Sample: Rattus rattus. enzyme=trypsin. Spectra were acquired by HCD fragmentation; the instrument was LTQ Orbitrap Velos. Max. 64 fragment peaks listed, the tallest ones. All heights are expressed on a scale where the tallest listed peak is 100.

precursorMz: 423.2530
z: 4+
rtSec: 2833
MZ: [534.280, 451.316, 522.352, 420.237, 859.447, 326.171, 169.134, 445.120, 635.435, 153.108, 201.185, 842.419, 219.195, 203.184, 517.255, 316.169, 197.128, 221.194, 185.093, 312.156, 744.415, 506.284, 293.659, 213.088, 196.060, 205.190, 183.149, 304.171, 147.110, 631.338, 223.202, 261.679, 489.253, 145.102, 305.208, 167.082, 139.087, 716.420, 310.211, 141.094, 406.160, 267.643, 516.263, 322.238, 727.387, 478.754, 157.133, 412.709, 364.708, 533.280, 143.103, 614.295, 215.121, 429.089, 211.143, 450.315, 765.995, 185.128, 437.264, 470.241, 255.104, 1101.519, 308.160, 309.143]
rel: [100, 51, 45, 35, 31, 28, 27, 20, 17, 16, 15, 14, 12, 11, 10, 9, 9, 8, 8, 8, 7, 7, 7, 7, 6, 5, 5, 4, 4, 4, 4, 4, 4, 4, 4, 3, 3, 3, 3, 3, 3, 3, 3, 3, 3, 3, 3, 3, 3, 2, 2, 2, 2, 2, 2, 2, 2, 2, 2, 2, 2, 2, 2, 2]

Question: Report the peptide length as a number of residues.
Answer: Length: 10 residues.

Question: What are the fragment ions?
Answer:
mz,ion
451.316,y1 +K[+304.2054]
522.352,y2 +A
261.679,y2++
635.435,y3 +L
420.237,b1 +[+304.2054]-D
534.280,b2 +N
631.338,b3 +P
744.415,b4 +L
859.447,b5 +D
516.263,b2-H2O
517.255,b2-NH3
727.387,b4-NH3
842.419,b5-NH3
506.284,a2
716.420,a4
157.133,internal-LA-CO
169.134,internal-PV-CO
183.149,internal-PL-CO
185.093,internal-DP-CO
185.128,internal-LA
197.128,internal-PV
211.143,internal-PL
213.088,internal-DP
310.211,internal-PVL
312.156,internal-DPV
326.171,internal-PLD
305.208,cleaved tag

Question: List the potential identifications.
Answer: [+304.2054]-DNPLDPVLAK[+304.2054] (almost certain, 99%)

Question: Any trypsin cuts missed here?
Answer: None.

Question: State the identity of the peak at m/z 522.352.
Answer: m/z 522.352 is identified as y2, representing the last 2 residues (AK), charge 1+.

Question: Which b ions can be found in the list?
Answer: b1, b2, b3, b4 and b5.

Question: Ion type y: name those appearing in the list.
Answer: y1, y2 and y3.